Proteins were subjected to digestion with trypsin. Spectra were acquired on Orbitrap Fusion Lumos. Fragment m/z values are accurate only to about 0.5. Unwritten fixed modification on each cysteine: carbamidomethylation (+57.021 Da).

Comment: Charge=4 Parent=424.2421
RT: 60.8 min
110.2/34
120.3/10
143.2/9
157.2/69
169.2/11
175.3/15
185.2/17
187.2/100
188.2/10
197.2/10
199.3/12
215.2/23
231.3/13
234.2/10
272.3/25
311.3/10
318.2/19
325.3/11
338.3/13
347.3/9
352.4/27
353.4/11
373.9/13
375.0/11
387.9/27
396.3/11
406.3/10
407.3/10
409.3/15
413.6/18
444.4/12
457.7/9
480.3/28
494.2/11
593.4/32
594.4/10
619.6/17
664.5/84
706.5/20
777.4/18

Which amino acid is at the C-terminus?
Residue: arginine (R).

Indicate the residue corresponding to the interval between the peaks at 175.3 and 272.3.
The gap is 97.0, which matches proline (P), residue mass 97.1.

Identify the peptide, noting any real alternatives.
TILEHSVHALLAHPR
P(correct): 99%

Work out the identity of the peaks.
110.2: H immonium | 157.2: y1-H2O | 175.3: y1 | 187.2: a2 | 197.2: b2-H2O | 215.2: b2 | 272.3: y2 | 409.3: y3 | 413.6: y11 3+ | 457.7: y8 2+ | 480.3: y4 | 593.4: y5 | 619.6: y11 2+ | 706.5: y6 | 777.4: y7